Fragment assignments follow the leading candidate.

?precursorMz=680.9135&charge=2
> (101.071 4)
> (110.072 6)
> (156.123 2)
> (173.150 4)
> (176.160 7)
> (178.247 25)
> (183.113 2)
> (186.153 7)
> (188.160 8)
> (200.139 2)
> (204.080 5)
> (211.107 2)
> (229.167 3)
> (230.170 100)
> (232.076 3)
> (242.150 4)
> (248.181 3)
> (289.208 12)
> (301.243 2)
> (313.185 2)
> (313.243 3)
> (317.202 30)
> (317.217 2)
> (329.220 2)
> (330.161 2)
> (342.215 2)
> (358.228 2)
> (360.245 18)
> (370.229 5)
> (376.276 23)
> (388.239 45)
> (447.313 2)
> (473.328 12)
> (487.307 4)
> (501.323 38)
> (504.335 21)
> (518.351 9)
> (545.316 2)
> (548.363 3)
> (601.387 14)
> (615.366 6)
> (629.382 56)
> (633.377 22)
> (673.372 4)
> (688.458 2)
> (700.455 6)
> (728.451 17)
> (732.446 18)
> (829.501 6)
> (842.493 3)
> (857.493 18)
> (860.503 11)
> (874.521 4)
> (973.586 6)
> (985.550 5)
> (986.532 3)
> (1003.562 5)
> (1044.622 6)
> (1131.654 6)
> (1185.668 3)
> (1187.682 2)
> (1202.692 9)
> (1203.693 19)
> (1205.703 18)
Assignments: imm(Q) = 101.071 | intact tag = 230.170 | int(LQ) = 242.150 | a1 = 289.208 | int(ALQ) = 313.185 | b1 = 317.202 | a2 = 360.245 | b2-H2O = 370.229 | y1 = 376.276 | b2 = 388.239 | a3 = 473.328 | b3 = 501.323 | y2 = 504.335 | a4 = 601.387 | y3-H2O = 615.366 | b4 = 629.382 | y3 = 633.377 | a5 = 700.455 | b5 = 728.451 | y4 = 732.446 | a6 = 829.501 | y5-H2O = 842.493 | b6 = 857.493 | y5 = 860.503 | y6 = 973.586 | b7 = 985.550 | y7 = 1044.622
Proposed peptide: (+229.16)-SALQVEQK(+229.16)
How sure: secure
Calculated monoisotopic mass: 1359.8128 Da; Mass error: -0.2 ppm; Explained intensity: 73%; Backbone bonds with an ion: 7 of 7; Taxon: Homo sapiens; Residues whose order the peaks leave open: none

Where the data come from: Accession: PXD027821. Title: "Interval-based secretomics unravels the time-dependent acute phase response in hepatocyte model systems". The sample was taken from Homo sapiens. Conditions of this sample: material: secretome (cell culture supernatant). The digestion used trypsin. Tandem mass spectra were obtained on Q Exactive.